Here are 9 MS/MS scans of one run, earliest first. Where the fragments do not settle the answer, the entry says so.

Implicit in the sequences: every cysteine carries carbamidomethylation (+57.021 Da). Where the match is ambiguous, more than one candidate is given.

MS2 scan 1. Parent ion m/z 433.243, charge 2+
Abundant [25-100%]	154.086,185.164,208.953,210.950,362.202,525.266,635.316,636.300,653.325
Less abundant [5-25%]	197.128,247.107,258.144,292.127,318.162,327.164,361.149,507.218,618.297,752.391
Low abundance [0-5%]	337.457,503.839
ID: LVQYSQK
Conf.: 0.90
Annotated peaks:
- y3, 362.202
- y4, 525.266
- y5, 653.325
- y5^2, 327.164
- y6, 752.391
- y2-17, 258.144
- y5-18, 635.316
- y5-17, 636.300
- y5-18^2, 318.162
- a2, 185.164
- int QY, 292.127
- int QYSQ, 507.218

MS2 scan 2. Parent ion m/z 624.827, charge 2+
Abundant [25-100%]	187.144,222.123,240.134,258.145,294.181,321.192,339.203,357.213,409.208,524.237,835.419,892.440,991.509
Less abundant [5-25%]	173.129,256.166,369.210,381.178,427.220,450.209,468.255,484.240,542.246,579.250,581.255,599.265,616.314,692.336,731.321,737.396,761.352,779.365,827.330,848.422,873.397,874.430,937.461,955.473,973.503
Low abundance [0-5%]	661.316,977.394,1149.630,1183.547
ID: KEVIEQM(ox)EVK
Conf.: 0.50
Alternatives: something unlisted, probability 0.50
Annotated peaks:
- y6, 779.365
- y7, 892.440
- y8, 991.509
- b2, 258.145
- b3, 357.213
- b7, 874.430
- y6-18, 761.352
- y6-18^2, 381.178
- y8-18, 973.503
- b2-18, 240.134
- b3-18, 339.203
- precursor-17^2, 616.314

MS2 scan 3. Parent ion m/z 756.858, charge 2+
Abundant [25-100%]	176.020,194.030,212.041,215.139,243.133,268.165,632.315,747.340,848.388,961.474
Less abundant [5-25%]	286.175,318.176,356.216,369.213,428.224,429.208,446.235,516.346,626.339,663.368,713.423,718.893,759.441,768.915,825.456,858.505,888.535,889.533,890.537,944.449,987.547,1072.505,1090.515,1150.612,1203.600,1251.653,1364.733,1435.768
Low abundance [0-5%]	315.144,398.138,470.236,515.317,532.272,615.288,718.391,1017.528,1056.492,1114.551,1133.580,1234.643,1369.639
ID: unassigned

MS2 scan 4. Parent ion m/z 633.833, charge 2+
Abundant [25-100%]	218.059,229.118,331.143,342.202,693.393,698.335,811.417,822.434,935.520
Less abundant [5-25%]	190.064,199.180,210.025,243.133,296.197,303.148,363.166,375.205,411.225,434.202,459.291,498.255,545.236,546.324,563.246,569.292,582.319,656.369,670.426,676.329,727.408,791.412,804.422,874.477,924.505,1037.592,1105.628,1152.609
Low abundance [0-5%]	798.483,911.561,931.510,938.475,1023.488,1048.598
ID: none found

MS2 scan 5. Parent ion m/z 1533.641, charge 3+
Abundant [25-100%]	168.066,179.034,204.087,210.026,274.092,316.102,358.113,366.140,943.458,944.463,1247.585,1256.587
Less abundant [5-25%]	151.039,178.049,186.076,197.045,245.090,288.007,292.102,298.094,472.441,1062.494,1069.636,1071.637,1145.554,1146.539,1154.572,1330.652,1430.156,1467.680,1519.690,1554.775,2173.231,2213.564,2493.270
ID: no reliable match

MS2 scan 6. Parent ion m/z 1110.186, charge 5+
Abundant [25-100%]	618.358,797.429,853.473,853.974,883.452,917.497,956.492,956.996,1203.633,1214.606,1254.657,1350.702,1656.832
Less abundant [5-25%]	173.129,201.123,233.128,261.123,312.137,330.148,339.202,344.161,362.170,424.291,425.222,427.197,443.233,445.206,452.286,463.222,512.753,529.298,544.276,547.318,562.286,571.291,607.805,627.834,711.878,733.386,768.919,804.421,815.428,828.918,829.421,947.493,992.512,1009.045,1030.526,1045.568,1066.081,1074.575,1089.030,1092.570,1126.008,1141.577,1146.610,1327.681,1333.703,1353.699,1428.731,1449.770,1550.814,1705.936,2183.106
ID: no confident match

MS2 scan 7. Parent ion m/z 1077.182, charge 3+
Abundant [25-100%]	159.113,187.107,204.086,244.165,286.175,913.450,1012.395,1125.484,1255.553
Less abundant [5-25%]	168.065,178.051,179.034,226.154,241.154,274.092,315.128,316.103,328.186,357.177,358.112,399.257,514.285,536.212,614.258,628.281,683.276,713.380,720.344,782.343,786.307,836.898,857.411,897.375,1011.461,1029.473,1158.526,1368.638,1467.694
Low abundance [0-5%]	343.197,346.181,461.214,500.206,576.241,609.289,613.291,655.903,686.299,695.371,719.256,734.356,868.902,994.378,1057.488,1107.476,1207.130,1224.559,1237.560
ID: not identified

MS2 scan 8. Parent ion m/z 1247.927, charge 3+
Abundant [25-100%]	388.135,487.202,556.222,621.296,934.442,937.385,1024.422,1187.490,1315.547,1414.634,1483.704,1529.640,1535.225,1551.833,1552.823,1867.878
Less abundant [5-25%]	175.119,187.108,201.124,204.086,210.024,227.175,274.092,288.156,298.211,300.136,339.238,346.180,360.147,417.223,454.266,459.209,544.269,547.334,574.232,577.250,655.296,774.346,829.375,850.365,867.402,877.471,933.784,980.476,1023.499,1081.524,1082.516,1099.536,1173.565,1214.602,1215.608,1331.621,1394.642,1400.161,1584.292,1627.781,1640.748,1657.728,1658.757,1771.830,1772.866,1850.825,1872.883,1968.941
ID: unassigned

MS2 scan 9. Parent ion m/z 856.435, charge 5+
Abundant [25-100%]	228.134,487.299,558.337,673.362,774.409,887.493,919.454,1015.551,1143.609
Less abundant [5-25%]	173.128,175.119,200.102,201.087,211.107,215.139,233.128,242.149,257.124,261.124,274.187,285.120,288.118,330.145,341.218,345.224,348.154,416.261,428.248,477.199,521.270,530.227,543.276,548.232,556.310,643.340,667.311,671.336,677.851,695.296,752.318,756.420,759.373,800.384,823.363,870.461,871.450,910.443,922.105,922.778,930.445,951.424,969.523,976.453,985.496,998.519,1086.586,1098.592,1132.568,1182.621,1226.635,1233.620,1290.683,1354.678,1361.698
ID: no reliable match

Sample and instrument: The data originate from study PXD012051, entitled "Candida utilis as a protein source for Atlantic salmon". The sample comes from Salmo salar. Recorded for this sample: material: blood plasma. Enzyme: trypsin. Run on Q Exactive.